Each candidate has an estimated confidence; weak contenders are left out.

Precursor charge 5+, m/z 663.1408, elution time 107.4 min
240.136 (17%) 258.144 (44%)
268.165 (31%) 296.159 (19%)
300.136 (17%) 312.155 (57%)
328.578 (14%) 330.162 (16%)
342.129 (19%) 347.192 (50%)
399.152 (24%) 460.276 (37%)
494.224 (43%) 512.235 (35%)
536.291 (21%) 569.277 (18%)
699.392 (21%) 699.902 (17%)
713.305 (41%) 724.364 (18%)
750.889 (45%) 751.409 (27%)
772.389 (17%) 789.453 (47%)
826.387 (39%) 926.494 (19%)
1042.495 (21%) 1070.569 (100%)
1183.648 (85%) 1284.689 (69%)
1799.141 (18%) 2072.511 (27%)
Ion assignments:
- 258.14: y2-H2O
- 296.16: b3-H2O
- 330.16: y3-NH3
- 342.13: int PED
- 347.19: y3
- 399.15: int GPED
- 460.28: y4
- 512.24: b5-H2O
- 699.39: y13^2
- 750.89: y14^2
- 789.45: y7
- 1070.57: y10
- 1183.65: y11
- 1284.69: y12
Best hit: EAIDTLKGEGPEDLTELCLTLGSHMVVLAEK 90%
Mods: none
Formula: C143H239N35O50S2
Calculated monoisotopic mass: 3310.6676 Da
Error: -0.0 ppm
Intensity explained: 57%
Backbone bonds with an ion: 8 of 30
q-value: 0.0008
Protein's organism: Priestia megaterium
Order not fixed by the main ion series: E1-L17, G22-H24, M25-V27, A29-K31

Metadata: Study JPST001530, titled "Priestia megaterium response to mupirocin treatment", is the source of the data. Organism(s): Priestia megaterium NBRC 15308 = ATCC 14581. The sample: strain: NBRC 15308 (ATCC 14581). The protein sample was treated with trypsin for digestion. Instrument of acquisition: Q Exactive.